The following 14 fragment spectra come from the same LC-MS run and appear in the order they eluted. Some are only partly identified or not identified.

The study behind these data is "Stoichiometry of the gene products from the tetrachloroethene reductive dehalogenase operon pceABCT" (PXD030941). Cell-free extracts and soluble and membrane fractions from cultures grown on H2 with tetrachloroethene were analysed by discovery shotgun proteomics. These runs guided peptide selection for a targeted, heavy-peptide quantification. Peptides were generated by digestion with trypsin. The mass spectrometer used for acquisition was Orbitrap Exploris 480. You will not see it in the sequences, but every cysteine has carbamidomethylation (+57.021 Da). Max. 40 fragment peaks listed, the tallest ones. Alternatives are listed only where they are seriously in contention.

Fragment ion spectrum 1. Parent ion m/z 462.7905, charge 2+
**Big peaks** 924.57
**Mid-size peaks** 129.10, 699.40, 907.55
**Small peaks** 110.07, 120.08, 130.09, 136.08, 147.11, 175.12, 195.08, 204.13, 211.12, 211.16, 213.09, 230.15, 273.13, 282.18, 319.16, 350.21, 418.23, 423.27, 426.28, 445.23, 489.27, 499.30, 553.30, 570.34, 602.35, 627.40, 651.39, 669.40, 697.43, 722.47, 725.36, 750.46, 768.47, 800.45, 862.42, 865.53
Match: RVVAPQVR - 90%
Modified residues: none
Assigned peaks:
924.57,p
768.47,y_7
669.40,y_6
175.12,y_1
651.39,b_6
722.47,a_7
426.28,b_4
750.46,b_7
499.30,y_4
570.34,y_5

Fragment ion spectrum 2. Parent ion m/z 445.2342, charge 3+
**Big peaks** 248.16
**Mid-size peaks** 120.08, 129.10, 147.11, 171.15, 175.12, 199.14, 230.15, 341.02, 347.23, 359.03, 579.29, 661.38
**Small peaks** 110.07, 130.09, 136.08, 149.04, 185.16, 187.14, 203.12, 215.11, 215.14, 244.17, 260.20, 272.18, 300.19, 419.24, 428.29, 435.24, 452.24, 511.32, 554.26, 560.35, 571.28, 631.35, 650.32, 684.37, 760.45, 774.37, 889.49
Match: KAQENLAGSPYR - 90%
Modified residues: none
Assigned peaks:
579.29,y_5
175.12,y_1
136.08,immonium Y
650.32,y_6
554.26,b_5-NH3
571.28,b_5
435.24,y_3
684.37,b_6

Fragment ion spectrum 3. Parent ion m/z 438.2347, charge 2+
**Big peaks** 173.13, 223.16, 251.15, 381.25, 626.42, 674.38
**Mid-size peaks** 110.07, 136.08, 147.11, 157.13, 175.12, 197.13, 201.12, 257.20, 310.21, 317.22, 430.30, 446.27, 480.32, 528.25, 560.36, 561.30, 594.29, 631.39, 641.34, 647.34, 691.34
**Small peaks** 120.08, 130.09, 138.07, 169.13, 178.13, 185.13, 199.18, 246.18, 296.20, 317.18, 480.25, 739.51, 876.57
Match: ALPNFEGK - 90%
Modified residues: none
Assigned peaks:
691.34,y_6
147.11,y_1
157.13,a_2
594.29,y_5
480.25,y_4
130.09,y_1-NH3
120.08,immonium F
185.13,b_2
Probably mixed in: HIPVLAVK/2 at m/z 438.79, with y_2 246.18, b_2 251.15, y_3 317.22, y_4 430.30, b_5 560.36, y_6 626.42, b_6 631.39, y_7 739.51

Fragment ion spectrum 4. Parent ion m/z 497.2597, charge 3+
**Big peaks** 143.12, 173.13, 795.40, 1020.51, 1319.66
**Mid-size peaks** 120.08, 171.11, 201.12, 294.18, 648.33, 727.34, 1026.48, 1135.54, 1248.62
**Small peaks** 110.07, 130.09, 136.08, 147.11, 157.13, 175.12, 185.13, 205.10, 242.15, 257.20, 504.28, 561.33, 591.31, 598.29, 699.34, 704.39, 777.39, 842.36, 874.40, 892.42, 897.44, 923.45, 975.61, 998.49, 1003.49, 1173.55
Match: GIALDPSRQEEFK - 99%
Modified residues: none
Assigned peaks:
1020.51,y_8
143.12,a_2
1319.66,y_11
1135.54,y_9
120.08,immonium F
727.34,int. PSRQEE
171.11,b_2
1248.62,y_10
294.18,y_2
157.13,int. IA-CO
147.11,y_1
1003.49,y_8-NH3
185.13,int. IA
130.09,y_1-NH3
598.29,int. PSRQE
242.15,b_3
923.45,y_7

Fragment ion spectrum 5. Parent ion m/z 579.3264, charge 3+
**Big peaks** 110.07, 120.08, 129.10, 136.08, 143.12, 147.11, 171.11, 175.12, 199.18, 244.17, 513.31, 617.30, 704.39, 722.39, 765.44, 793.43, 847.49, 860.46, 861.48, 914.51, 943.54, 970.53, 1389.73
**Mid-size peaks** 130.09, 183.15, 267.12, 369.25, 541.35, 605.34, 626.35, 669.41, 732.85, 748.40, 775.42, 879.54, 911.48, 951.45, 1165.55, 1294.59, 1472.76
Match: HRVEVTAPLQGM(ox)ILR - 90%
Modified residues: oxidation on M12
Assigned peaks:
793.43,b_7
722.39,b_6
110.07,immonium H
943.54,y_8
704.39,b_6-H2O
175.12,y_1
765.44,a_7
669.41,y_6-CH4SO
879.54,y_8-CH4SO
775.42,b_7-H2O
605.34,y_5
541.35,y_5-CH4SO

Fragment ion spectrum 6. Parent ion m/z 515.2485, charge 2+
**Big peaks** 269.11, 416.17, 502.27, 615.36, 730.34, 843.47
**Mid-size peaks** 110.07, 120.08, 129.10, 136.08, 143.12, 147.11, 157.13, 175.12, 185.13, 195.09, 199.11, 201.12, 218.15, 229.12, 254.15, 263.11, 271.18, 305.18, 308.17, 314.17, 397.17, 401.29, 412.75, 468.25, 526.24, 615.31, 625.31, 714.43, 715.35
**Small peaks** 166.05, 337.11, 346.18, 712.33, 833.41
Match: EGIDFYSAK - 99%
Modified residues: none
Assigned peaks:
730.34,y_6
468.25,y_4
136.08,immonium Y
305.18,y_3
129.10,y_1-H2O
120.08,immonium F
615.31,y_5
147.11,y_1
397.17,b_4-H2O
201.12,y_2-NH3
218.15,y_2
712.33,y_6-H2O

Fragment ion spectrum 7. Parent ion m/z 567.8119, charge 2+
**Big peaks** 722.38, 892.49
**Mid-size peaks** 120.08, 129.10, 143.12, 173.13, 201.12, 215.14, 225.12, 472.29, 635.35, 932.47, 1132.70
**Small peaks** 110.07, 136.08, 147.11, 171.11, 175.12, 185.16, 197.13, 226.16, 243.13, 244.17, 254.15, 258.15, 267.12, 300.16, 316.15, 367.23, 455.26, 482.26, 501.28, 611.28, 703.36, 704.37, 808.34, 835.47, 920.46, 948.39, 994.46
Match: ELGISYPTVR - 99%
Modified residues: none
Assigned peaks:
722.38,y_6
892.49,y_8
472.29,y_4
215.14,a_2
173.13,int. IS-CO
635.35,y_5
143.12,int. LG-CO
225.12,b_2-H2O
201.12,int. IS
704.37,y_6-H2O
300.16,b_3
175.12,y_1
136.08,immonium Y
835.47,y_7
455.26,y_4-NH3
243.13,b_2
258.15,int. GIS
171.11,int. LG
482.26,b_5-H2O

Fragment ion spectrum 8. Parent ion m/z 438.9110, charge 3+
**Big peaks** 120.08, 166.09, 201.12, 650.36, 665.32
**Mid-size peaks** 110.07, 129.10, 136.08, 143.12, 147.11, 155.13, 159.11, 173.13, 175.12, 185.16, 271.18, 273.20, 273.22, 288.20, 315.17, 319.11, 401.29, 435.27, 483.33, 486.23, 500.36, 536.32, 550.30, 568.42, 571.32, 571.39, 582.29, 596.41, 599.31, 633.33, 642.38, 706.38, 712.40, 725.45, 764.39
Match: SVNSHIEFLLR - 90%
Modified residues: none
Assigned peaks:
120.08,immonium F
175.12,y_1
401.29,y_3
159.11,a_2
110.07,immonium H
288.20,y_2
271.18,y_2-NH3

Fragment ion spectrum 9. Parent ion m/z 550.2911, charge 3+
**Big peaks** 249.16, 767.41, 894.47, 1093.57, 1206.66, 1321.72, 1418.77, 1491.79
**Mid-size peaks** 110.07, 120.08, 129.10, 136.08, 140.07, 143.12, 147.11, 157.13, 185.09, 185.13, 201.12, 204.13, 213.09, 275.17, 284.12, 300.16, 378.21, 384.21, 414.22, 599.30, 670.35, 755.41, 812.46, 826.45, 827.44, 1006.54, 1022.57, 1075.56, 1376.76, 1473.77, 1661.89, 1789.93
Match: ETPDALKPQFDFLK - 90%
Modified residues: none
Assigned peaks:
1418.77,y_12
894.47,y_7
1321.72,y_11
129.10,y_1-H2O
120.08,immonium F
300.16,a_3
147.11,y_1
213.09,b_2-H2O
284.12,int. PDA
204.13,y_3++
1022.57,y_8

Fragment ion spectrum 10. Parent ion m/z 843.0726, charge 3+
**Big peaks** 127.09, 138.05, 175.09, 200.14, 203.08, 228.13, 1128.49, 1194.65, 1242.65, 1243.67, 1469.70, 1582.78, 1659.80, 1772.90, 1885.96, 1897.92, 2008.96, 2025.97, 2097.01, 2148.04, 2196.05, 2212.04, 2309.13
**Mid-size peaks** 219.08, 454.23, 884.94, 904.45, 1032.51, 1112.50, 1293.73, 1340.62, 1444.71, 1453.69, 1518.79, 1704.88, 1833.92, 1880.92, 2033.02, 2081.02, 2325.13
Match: AMLDAQESVIILDSRPDDM(ox)YTK - 90%
Modified residues: oxidation on M19
Assigned peaks:
2212.04,y_19
1897.92,y_16
175.09,a_2
203.08,b_2
2097.01,y_18
1582.78,y_13
2008.96,y_17-NH3
1469.70,y_12
1128.49,y_9
2148.04,y_19-CH4SO
2025.97,y_17
2325.13,y_20
1833.92,y_16-CH4SO
884.94,y_15++
1704.88,y_15-CH4SO
2033.02,y_18-CH4SO
1518.79,y_13-CH4SO
Probably mixed in: NLNANILINTSDPIQHEALYGSK/3 at m/z 842.43, with b_2 228.13, y_4 454.23, y_8 904.45, y_9 1032.51, y_11 1242.65, y_13 1444.71, y_15 1659.80, y_17 1885.96

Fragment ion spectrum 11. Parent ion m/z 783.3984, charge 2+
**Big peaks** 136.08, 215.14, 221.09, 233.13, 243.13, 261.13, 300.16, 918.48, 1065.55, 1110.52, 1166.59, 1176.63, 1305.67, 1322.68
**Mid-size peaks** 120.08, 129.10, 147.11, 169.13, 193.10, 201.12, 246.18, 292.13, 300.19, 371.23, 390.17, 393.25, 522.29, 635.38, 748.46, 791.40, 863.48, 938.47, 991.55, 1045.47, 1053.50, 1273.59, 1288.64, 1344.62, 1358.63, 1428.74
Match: M(ox)LEGQQDLLEFVK - 99%
Modified residues: oxidation on M1
Assigned peaks:
1176.63,y_10
233.13,a_2
1305.67,y_11
300.16,int. LEG
261.13,b_2
129.10,y_1-H2O
120.08,immonium F
147.11,y_1
390.17,b_3
991.55,y_8
863.48,y_7
522.29,y_4
393.25,y_3
246.18,y_2
635.38,y_5
1288.64,y_11-NH3
748.46,y_6

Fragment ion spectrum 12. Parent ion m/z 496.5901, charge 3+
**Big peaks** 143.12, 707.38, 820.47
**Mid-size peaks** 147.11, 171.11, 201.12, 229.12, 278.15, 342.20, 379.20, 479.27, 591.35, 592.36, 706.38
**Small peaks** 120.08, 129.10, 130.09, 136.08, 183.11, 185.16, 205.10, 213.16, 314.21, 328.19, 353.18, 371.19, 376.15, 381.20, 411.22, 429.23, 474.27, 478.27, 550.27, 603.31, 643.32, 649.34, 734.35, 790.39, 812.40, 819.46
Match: QELLAQAMEAVER - 90%
Modified residues: none
Assigned peaks:
603.31,y_5
474.27,y_4
353.18,b_3-H2O
371.19,b_3
734.35,y_6
550.27,y_10-H2O++

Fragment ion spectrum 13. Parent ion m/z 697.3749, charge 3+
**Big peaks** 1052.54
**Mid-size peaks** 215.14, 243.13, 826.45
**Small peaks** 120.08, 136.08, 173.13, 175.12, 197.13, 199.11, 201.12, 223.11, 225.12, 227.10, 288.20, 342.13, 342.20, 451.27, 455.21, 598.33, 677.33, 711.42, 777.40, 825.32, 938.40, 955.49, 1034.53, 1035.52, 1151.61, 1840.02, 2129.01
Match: SYSNMAEVAYKIAVFLRK - 60%
Assigned peaks:
120.08,immonium F
223.11,a_2
1840.02,y_16
136.08,immonium Y

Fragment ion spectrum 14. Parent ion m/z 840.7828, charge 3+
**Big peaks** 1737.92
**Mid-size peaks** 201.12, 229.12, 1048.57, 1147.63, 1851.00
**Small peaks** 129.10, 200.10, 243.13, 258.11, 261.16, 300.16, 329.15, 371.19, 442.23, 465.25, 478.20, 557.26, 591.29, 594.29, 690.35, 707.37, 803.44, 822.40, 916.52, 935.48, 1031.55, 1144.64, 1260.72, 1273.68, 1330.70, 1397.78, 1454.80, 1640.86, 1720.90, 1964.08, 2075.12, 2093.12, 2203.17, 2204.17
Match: DLAQEILPGEGHLVLIDLEGFNK - 99%
Modified residues: none
Assigned peaks:
1737.92,y_16
1851.00,y_17
201.12,a_2
229.12,b_2
1147.63,y_10
1048.57,y_9
1260.72,y_11
822.40,y_7
591.29,int. PGEGHL
557.26,b_5
935.48,y_8
465.25,y_4
2093.12,y_19
707.37,y_6
1031.55,y_9-NH3
300.16,b_3
1720.90,y_16-NH3
1640.86,y_15
200.10,int. AQ
1454.80,y_13
258.11,int. QE
478.20,int. PGEGH
329.15,int. AQE
261.16,y_2
1964.08,y_18
2204.17,y_20-NH3
2075.12,y_19-H2O
129.10,y_1-H2O
442.23,int. LAQE
371.19,int. QEI
1397.78,y_12
594.29,y_5
243.13,int. EI
2203.17,y_20-H2O